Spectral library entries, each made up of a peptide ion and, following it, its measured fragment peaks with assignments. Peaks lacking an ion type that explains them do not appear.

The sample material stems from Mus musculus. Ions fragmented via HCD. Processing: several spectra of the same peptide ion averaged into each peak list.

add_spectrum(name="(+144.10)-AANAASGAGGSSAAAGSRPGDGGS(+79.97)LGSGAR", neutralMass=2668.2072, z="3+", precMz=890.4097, ions=[(145.109, 59, "cleaved tag"), (175.119, 43, "y1"), (188.150, 71, "a1"), (216.146, 90, "b1"), (287.183, 59, "b2"), (303.177, 27, "y3"), (390.209, 15, "y4"), (401.225, 178, "b3"), (444.266, 50, "a4"), (447.230, 49, "y5"), (472.263, 268, "b4"), (543.300, 201, "b5"), (560.315, 78, "y6"), (612.322, 28, "b6-H2O"), (630.328, 74, "b6"), (669.343, 30, "b7-H2O"), (687.357, 51, "b7"), (743.377, 253, "y9-H3PO4"), (758.389, 43, "b8"), (780.389, 65, "b18 2+"), (815.406, 27, "b9"), (841.363, 40, "y9"), (857.418, 77, "b20 2+"), (857.750, 1000, "prec-H3PO4 3+"), (878.921, 38, "y21-H3PO4 2+"), (884.405, 63, "prec-H2O 3+"), (907.425, 103, "y22-H3PO4 2+"), (914.938, 134, "b21 2+"), (942.944, 38, "y23-H3PO4 2+"), (943.443, 48, "b22 2+"), (971.458, 89, "y24-H3PO4 2+"), (1006.467, 40, "b24-H3PO4 2+"), (1012.472, 68, "y12-H3PO4"), (1014.970, 196, "y25-H3PO4 2+"), (1050.495, 151, "y26-H3PO4 2+"), (1063.959, 30, "y25 2+"), (1086.007, 77, "y27-H3PO4 2+"), (1099.485, 30, "y26 2+"), (1143.033, 34, "y28-H3PO4 2+"), (1143.535, 72, "y28-H3PO4 2+ isotope"), (1178.552, 75, "y29-H3PO4 2+")])
Probability: 99%

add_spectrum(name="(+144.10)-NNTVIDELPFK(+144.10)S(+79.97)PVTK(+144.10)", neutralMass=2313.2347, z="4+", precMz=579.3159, ions=[(102.055, 92, "Imm-E"), (145.108, 94, "cleaved tag"), (217.081, 28, "internal-DE-CO"), (229.117, 97, "internal-ID"), (245.075, 144, "internal-DE"), (259.149, 34, "b1"), (291.214, 129, "y1"), (294.696, 22, "y4 2+"), (358.159, 50, "internal-IDE"), (373.193, 47, "b2"), (392.260, 227, "y2"), (420.271, 34, "internal-FK(+144.10)"), (424.569, 91, "y8 3+"), (446.247, 32, "a3"), (456.230, 178, "b3-H2O"), (465.303, 135, "y6-H3PO4 2+"), (474.241, 184, "b3"), (491.331, 21, "y3"), (517.320, 30, "internal-PFK(+144.10)"), (538.836, 124, "y7-H3PO4 2+"), (545.313, 43, "a4"), (555.299, 122, "b4-H2O"), (556.295, 34, "b4-H2O isotope"), (573.308, 346, "b4"), (587.362, 1000, "y8-H3PO4 2+"), (636.351, 179, "y8 2+"), (643.905, 47, "y9-H3PO4 2+"), (657.403, 79, "y5-H3PO4"), (686.392, 157, "b5"), (765.940, 35, "y11-H3PO4 2+"), (801.418, 261, "b6"), (902.462, 25, "a7"), (930.459, 233, "b7")])
Probability: 99%

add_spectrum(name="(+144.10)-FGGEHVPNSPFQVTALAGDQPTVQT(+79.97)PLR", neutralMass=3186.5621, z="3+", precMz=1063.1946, ions=[(101.071, 71, "Imm-Q"), (102.055, 57, "Imm-E"), (110.072, 45, "Imm-H"), (120.081, 68, "Imm-F"), (129.066, 45, "internal-AG"), (145.109, 48, "cleaved tag"), (175.119, 139, "y1"), (212.103, 43, "internal-PN"), (226.119, 69, "internal-QP"), (299.135, 49, "internal-PNS"), (373.187, 126, "internal-PFQ"), (385.256, 396, "y3"), (468.294, 92, "y4-H3PO4"), (526.259, 60, "b9-H2O 2+"), (535.264, 208, "b4"), (596.353, 55, "y5-H3PO4"), (644.330, 143, "a5"), (657.328, 130, "b11 2+"), (671.316, 110, "internal-PNSPFQ"), (672.323, 546, "b5"), (712.845, 43, "b12-NH3 2+"), (721.354, 502, "b12 2+"), (743.397, 167, "a6"), (770.887, 230, "b13 2+"), (771.391, 1000, "b6"), (812.406, 375, "b14-H2O 2+"), (821.413, 107, "b14 2+"), (847.924, 194, "b15-H2O 2+"), (856.930, 138, "b15 2+"), (893.521, 240, "y8-H3PO4"), (913.472, 55, "b16 2+"), (982.489, 50, "b8"), (991.498, 162, "y8"), (1021.581, 66, "y9-H3PO4"), (1051.511, 63, "b9-H2O"), (1069.519, 75, "b9"), (1102.537, 71, "y9-NH3"), (1136.608, 49, "y10-H3PO4"), (1193.627, 171, "y11-H3PO4"), (1264.663, 114, "y12-H3PO4"), (1291.606, 115, "y11"), (1362.646, 72, "y12")])
Probability: 99%

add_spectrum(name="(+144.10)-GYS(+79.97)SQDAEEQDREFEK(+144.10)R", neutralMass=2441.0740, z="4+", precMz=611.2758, ions=[(101.072, 74, "Imm-Q"), (102.056, 78, "Imm-E"), (136.076, 105, "Imm-Y"), (145.110, 43, "cleaved tag"), (174.137, 55, "a1"), (175.119, 125, "y1"), (202.132, 99, "b1"), (224.162, 290, "y2 2+"), (336.863, 148, "y6 3+"), (362.218, 143, "y4 2+"), (365.194, 91, "b2"), (417.891, 43, "y8 3+"), (434.217, 150, "b3-H3PO4"), (447.318, 105, "y2"), (460.905, 93, "y9 3+"), (504.790, 109, "y6 2+"), (521.250, 141, "b4-H3PO4"), (527.599, 247, "y11 3+"), (586.783, 799, "prec-H3PO4 4+"), (587.034, 1000, "prec-H3PO4 4+ isotope"), (587.284, 872, "prec-H3PO4 4+ 2nd isotope"), (617.818, 54, "y8-NH3 2+"), (626.334, 68, "y8 2+"), (649.302, 59, "b5-H3PO4"), (681.847, 48, "y9-H2O 2+"), (682.344, 86, "y9-NH3 2+"), (690.855, 165, "y9 2+"), (746.372, 55, "y10-H2O 2+"), (746.865, 86, "y10-NH3 2+"), (755.377, 217, "y10 2+"), (764.336, 205, "b6-H3PO4"), (782.384, 43, "y11-NH3 2+"), (790.894, 197, "y11 2+"), (839.901, 55, "y12-NH3 2+"), (848.409, 229, "y12 2+"), (903.933, 45, "y13-NH3 2+"), (949.402, 43, "b15-H3PO4 2+")])
Probability: 85%
Other contenders: (+144.10)-GYSS(+79.97)QDAEEQDREFEK(+144.10)R, 15%